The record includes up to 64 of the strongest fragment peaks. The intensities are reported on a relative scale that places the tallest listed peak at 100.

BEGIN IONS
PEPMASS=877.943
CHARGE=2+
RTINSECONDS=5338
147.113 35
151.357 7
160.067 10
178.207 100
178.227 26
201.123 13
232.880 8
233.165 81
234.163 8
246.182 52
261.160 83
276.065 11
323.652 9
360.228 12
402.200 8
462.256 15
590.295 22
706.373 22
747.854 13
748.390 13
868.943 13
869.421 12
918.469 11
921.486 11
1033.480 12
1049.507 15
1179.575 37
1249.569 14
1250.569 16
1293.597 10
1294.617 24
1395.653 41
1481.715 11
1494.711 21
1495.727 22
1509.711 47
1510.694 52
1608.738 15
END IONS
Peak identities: 147.113: y1 +K; 246.182: y2 +V; 462.256: y4 +SE; 706.373: y6 +PF; 1179.575: y10; 590.295: y10^2+; 1294.617: y11 +N(+0.98); 1395.653: y12 +T; 1494.711: y13 +V; 261.160: b2 +LF; 360.228: b3 +V; 918.469: b8; 1049.507: b9 +M; 1509.711: b13; 233.165: a2; 1481.715: a13; 868.943: precursor-H2O^2+; 869.421: precursor-NH3^2+; 201.123: int VT; 1495.727: y13 13C
Proposed peptides:
- LFVTN(+0.98)GERMPFSEVK [99%]
Modified residues: deamidation on N5
Formula: C79H123N19O24S
Calculated mass: 1753.8709 Da
Explained intensity: 63%
Bond coverage: 9 of 14
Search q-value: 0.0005
Neutral mass: 1753.871 Da

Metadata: Derived from Macaca mulatta. The sample: material: depleted plasma; health: cortical injury of primary motor cortex; time: 14 days after injury (before second infusion). Proteolysis: trypsin. MS instrument: Orbitrap Fusion Lumos | fragmentation: HCD.